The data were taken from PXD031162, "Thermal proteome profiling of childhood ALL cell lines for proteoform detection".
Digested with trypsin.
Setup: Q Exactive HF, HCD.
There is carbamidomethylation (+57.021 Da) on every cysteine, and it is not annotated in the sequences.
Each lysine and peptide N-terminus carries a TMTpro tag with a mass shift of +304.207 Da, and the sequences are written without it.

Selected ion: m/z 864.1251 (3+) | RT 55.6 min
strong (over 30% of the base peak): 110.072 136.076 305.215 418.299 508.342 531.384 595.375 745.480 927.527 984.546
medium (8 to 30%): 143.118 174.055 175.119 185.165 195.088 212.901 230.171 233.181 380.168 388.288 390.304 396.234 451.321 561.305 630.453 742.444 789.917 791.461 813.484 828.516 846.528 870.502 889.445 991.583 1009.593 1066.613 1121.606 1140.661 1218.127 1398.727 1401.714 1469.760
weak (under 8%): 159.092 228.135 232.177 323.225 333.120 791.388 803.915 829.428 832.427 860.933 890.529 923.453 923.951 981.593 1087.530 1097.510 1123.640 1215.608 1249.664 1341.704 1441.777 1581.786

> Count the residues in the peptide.
It has 20 residues.

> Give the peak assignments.
imm(H)	110.07
imm(Y)	136.08
imm(W)	159.09
internal-HG	195.09
cleaved tag	305.22
internal-GGW(+31.99)	333.12
a(1)	390.30
b(1)	418.30
y(1)	451.32
y(2)	508.34
b(2)	531.38
y(9)++	561.31
y(3)	595.38
b(3)	630.45
y(4)	742.44
b(4)	745.48
y(14)++	791.39
b(12)++	803.92
y(5)	813.48
b(5)-H2O	828.52
b(13)++	832.43
b(5)	846.53
b(14)++	860.93
y(6)	870.50
b(15)++	889.45
y(16)++	923.45
y(16)++ isotope	923.95
y(7)	927.53
a(6)	981.59
y(8)	984.55
b(6)-H2O	991.58
b(6)	1009.59
b(7)	1066.61
y(9)	1121.61
b(8)	1123.64
y(11)	1249.66
b(9)	1341.70
b(10)	1398.73
a(11)	1441.78
b(11)	1469.76
y(14)	1581.79

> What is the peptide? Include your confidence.
IIVDTYGGW(+31.99)GAHGGGAFSGK
How sure: probable, 90%

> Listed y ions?
y1, y2, y3, y4, y5, y6, y7, y8, y9, y11, y14 and y16.

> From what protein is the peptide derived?
S-adenosylmethionine synthase isoform type-1 (MAT1A, Q00266), residues 266 to 285; the same sequence is also encoded elsewhere (other genes: 1).

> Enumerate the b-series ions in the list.
b1, b2, b3, b4, b5, b6, b7, b8, b9, b10, b11, b12, b13, b14 and b15.